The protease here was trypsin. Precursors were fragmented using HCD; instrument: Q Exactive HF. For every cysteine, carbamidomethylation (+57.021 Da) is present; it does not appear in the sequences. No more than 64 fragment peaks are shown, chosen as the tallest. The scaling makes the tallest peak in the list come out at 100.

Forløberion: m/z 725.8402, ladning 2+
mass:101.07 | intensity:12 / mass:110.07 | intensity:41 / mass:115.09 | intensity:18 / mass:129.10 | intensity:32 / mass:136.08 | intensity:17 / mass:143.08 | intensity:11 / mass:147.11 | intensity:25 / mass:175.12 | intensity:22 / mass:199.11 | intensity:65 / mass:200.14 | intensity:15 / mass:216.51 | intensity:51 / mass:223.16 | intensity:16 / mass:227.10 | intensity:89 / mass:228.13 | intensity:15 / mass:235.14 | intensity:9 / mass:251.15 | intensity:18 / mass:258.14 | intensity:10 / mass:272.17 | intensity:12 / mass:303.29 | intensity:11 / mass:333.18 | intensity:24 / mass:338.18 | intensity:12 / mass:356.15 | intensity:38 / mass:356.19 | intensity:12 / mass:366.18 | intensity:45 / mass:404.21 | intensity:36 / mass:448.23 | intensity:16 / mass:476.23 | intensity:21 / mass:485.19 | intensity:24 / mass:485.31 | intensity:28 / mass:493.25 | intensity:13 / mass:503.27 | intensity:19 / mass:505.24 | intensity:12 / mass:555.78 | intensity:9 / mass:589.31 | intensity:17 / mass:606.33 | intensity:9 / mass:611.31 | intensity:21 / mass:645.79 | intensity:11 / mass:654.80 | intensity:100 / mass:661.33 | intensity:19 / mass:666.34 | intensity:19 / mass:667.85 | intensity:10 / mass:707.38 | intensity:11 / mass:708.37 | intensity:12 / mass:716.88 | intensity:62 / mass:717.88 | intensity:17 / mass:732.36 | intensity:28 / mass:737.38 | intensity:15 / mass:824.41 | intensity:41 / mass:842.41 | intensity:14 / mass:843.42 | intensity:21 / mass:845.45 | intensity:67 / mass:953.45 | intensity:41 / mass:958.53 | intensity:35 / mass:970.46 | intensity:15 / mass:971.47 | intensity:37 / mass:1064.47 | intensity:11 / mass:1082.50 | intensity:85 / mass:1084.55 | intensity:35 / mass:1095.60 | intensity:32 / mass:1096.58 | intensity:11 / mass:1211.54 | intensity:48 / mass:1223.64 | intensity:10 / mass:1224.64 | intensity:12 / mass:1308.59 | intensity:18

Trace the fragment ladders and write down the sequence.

The precursor at m/z 725.8402, charge 2+, has a neutral mass of 1449.666 Da.

y series, reading in from the C-terminus, initial value water plus a proton (19.018):
y1 147.11: +128.09 = K
y? 333.18: +186.07 = a gap that may be W, or A + D, or E + G (this step gives no order)
y? 404.21: +71.03 = A
y? 503.27: +99.06 = V
y? 666.34: +163.07 = Y
y? 737.38: +71.04 = A
y? 824.41: +87.03 = S
y? 953.45: +129.04 = E
y? 1082.50: +129.05 = E
y? 1211.54: +129.04 = E
y? 1308.59: +97.05 = P
The last y ion falls 142.08 short of MH+, which corresponds to tentatively A + A

Sequence with mass gaps: [gap 142.08]PEEESAYVA[gap 186.07]K.

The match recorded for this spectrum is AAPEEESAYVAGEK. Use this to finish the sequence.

- AA: calculated 142.074, observed 142.08
- GE: calculated 186.064, observed 186.07
The peptide's calculated mass is 1449.662 Da.

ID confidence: near certain, 99%
Annotated peaks:
- 115.09: a2
- 129.10: y1-H2O
- 136.08: imm(Y)
- 143.08: b2
- 147.11: y1
- 228.13: VAG internal
- 258.14: y2-H2O
- 333.18: y3
- 356.15: PEE internal
- 404.21: y4
- 485.19: PEEE internal
- 503.27: y5
- 645.79: y12-H2O^2+
- 654.80: y12^2+
- 666.34: y6
- 737.38: y7
- 824.41: y8
- 953.45: y9
- 1064.47: y10-H2O
- 1082.50: y10
- 1211.54: y11
- 1308.59: y12